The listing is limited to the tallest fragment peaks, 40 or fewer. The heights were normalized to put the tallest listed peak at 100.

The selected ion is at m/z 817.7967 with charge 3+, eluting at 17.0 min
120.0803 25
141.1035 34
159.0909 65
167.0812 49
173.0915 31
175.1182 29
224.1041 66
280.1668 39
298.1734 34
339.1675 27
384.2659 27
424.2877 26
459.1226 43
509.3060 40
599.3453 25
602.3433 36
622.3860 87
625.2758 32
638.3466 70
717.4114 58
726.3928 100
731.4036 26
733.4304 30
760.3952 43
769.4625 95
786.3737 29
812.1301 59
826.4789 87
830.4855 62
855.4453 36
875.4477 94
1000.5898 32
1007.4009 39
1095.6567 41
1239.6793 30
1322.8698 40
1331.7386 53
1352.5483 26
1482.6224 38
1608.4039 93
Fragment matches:
m/z 120.0803: Imm-F
m/z 175.1182: y1
m/z 280.1668: PSL-H2O internal
m/z 298.1734: PSL internal
m/z 384.2659: y3-NH3
m/z 509.3060: b2
m/z 622.3860: b3
m/z 717.4114: y6
m/z 769.4625: b4
m/z 812.1301: parent-NH3^3
m/z 826.4789: b5
m/z 830.4855: y7
m/z 1000.5898: y9
m/z 1239.6793: y11-H2O
Proposed sequence: [+304.2071]-GFLFGPSLAQELGLGC[+57.0215]VLIR (confidence 0.90)
Chemical formula: C107[13C]7H184N26[15N]2O29S
Monoisotopic mass: 2450.3680 Da
Matched intensity: 37%
Cleavages seen: 8 of 19
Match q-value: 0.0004
Observed mass: 2450.368 Da
Order not fixed by the main ion series: G1-F2, P6-E11, L12-G13, G15-I19

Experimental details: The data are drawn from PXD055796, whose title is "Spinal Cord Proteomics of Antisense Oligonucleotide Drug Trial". Source species: Homo sapiens. Recorded for this sample: run type: fraction series; material: spinal cord tissue; extract: high-pH reversed-phase peptide fraction; fraction: 49. The peptides result from digestion with trypsin. The mass spectrometer used was Orbitrap Astral, with HCD as the fragmentation method.